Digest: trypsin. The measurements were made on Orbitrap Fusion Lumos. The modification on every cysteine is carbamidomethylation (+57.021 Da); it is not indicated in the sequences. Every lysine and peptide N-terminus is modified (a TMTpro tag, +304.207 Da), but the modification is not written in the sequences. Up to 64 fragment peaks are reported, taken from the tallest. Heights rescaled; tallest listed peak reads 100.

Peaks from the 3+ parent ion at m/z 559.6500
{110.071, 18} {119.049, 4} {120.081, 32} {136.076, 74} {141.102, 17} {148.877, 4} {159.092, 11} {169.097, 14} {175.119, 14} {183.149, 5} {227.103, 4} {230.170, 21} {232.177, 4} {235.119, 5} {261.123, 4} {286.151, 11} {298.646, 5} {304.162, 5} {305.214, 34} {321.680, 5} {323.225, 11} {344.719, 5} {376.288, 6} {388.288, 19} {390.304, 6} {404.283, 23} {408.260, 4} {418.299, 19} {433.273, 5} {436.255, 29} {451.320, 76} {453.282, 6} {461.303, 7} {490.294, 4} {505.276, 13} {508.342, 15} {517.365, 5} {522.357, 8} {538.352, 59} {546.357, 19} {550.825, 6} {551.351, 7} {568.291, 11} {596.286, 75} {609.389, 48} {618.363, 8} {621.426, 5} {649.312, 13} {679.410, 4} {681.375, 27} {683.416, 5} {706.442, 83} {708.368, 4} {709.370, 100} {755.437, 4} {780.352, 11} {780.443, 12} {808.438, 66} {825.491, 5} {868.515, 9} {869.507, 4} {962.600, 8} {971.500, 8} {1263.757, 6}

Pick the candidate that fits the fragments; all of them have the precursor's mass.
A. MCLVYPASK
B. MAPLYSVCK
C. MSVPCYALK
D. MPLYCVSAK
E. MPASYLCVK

Final answer: A, MCLVYPASK.

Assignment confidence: 99%
Annotated peaks: 451.320 [y1], 538.352 [y2], 609.389 [y3], 706.442 [y4], 869.507 [y5], 436.255 [b1], 596.286 [b2], 709.370 [b3], 808.438 [b4], 971.500 [b5], 344.719 [y4-H2O++], 408.260 [a1], 568.291 [a2], 681.375 [a3], 780.443 [a4], 141.102 [internal-PA-CO], 169.097 [internal-PA], 261.123 [internal-YP], 136.076 [immonium Y], 305.214 [cleaved tag]